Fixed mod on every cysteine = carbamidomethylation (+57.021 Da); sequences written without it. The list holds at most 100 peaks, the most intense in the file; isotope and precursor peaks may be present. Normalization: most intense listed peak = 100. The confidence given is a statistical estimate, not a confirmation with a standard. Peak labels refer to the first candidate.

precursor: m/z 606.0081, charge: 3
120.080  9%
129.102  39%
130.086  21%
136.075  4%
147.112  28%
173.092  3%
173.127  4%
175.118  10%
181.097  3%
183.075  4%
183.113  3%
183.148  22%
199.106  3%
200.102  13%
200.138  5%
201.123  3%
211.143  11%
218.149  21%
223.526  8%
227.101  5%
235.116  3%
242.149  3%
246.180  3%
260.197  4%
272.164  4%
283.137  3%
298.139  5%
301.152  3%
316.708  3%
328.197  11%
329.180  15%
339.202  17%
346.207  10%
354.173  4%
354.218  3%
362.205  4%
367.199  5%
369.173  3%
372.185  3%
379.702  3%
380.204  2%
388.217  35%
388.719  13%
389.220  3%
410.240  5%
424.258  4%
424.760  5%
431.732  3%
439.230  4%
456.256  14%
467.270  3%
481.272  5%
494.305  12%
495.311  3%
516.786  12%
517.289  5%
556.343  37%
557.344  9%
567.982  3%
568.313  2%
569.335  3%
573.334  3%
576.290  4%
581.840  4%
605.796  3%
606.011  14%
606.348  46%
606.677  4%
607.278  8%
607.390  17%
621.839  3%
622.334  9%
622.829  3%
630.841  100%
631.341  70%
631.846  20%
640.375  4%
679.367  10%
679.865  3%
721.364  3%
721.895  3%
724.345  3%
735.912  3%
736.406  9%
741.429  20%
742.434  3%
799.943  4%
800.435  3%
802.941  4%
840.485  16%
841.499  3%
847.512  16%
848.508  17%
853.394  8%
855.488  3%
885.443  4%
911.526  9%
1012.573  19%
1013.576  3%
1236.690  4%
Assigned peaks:
* 147.112 = y1 +K
* 218.149 = y2 +A
* 346.207 = y3 +Q
* 556.343 = y5 +PL
* 855.488 = y8 +ALD
* 388.217 = b6 2+
* 431.732 = b7 2+ +S
* 481.272 = b8 2+ +V
* 516.786 = b9 2+ +A
* 573.334 = b10 2+ +L
* 630.841 = b11 2+ +D
* 679.367 = b12 2+ +P
* 735.912 = b13 2+ +L
* 799.943 = b14 2+ +Q
* 129.102 = y1-H2O
* 130.086 = y1-NH3
* 200.138 = y2-H2O
* 201.123 = y2-NH3
* 328.197 = y3-H2O
* 329.180 = y3-NH3
* 379.702 = b6-NH3 2+
* 621.839 = b11-H2O 2+
* 622.334 = b11-NH3 2+
* 606.011 = prec 3+
* 183.148 = internal PL-CO
* 200.102 = internal QA
* 211.143 = internal PL
* 242.149 = internal LQ
* 339.202 = internal PLQ
* 410.240 = internal PLQA
* 380.204 = b6-NH3 2+ isotope
* 388.719 = b6 2+ isotope
* 389.220 = b6 2+ 2nd isotope
* 517.289 = b9 2+ isotope
* 557.344 = y5 isotope
* 631.341 = b11 2+ isotope
* 631.846 = b11 2+ 2nd isotope
* 679.865 = b12 2+ isotope
First choice: RRPLHDSVALDPLQAK
Estimated confidence: 0.99
PTMs: none; Elemental formula: C79H134N26O23; Explained intensity: 60%; Bonds covered: 10 of 15; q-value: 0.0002; Source protein: Transcription factor 12 (Tcf12, Q61286); Organism: Mus musculus; Measured neutral mass: 1815.002 Da; Order not fixed by the main ion series: R1-D6

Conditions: Material from Mus musculus was analysed. Recorded for this sample: material: male germ cells; fraction: fraction 4. The peptides come from proteins digested with trypsin. Mass spectrometer: Q Exactive HF. Fragmentation method: HCD.